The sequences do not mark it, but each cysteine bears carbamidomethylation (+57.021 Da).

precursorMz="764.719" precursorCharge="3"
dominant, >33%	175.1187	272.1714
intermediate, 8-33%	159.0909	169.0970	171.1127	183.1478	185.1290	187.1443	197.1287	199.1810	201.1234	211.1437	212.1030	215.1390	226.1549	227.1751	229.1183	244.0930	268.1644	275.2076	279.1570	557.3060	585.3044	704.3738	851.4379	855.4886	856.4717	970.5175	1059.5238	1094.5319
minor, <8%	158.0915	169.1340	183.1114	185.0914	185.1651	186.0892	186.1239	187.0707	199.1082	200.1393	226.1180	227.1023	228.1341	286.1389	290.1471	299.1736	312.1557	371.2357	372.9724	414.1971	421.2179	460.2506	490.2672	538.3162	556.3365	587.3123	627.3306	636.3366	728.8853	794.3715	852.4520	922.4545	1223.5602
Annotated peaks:
m/z 175.1187: y1 +R
m/z 290.1471: y2 +D
m/z 460.2506: y4 +AV
m/z 557.3060: y5 +P
m/z 279.1570: y5^2+
m/z 704.3738: y6 +F
m/z 851.4379: y7 +F
m/z 1094.5319: y10 +GDA
m/z 1223.5602: y11 +E
m/z 227.1751: b2 +LI
m/z 556.3365: b5 +VTE
m/z 855.4886: b8 +IDA
m/z 970.5175: b9 +D
m/z 158.0915: y1-NH3
m/z 538.3162: b5-H2O
m/z 199.1810: a2
m/z 244.0930: internal GDA
m/z 268.1644: internal PAV
m/z 286.1389: internal ADV
Leading candidate: LIVTEIDADVEGDAFFPAVDR, probability 0.99
Modifications: none
Chemical formula: C103H158N24O35
Bond coverage: 12 of 20
Species: Cupriavidus metallidurans
Measured neutral mass: 2291.135 Da
Order taken from the database: V3-E5, I6-A8, G12-A14, A18-V19

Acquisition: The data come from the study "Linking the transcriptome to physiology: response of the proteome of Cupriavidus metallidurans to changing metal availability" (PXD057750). In terms of species, the sample is from Cupriavidus metallidurans CH34. Conditions of this sample: medium: Tris-buffered mineral salt medium with sodium gluconate. Proteins were cut into peptides with trypsin. The peptide ions were fragmented by HCD; the mass spectrometer was Orbitrap Exploris 480.